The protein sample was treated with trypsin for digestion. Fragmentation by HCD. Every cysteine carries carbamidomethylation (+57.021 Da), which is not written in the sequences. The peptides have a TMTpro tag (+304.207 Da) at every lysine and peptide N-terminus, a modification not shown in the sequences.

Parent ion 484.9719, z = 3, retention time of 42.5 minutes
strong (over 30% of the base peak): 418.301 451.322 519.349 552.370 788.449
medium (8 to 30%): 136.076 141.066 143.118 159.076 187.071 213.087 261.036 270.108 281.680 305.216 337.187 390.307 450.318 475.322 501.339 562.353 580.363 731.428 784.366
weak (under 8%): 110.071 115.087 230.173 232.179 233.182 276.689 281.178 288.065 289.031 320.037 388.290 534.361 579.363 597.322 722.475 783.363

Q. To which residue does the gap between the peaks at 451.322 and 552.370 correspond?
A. Observed difference: 101.048. Matching residue: threonine (T). Residue mass: 101.048.

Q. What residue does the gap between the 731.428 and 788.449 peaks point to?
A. The gap equals 57.021 and corresponds to glycine (G), which has a residue mass of 57.021.

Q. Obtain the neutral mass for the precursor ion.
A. That works out to 1451.894 Da: (m/z − 1.00728) × 3.

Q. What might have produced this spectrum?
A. ITPDGITK
Confidence in the match: 0.90

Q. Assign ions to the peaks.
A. y1 +K 451.322, y2 +T 552.370, y2^2 276.689, y4 +GI 722.475, b1 +I 418.301, b2 +T 519.349, b4 +PD 731.428, b5 +G 788.449, y2-H2O 534.361, b2-H2O 501.339, a1 390.307, int PD 213.087, int PDG 270.108, intact tag 305.216

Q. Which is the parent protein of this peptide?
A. Ubiquitin carboxyl-terminal hydrolase 10 (USP10, Q14694), residues 99 to 106.

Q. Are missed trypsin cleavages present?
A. None were missed.

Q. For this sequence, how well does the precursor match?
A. Since the calculated m/z is 484.9688, the error works out to +6.5 ppm.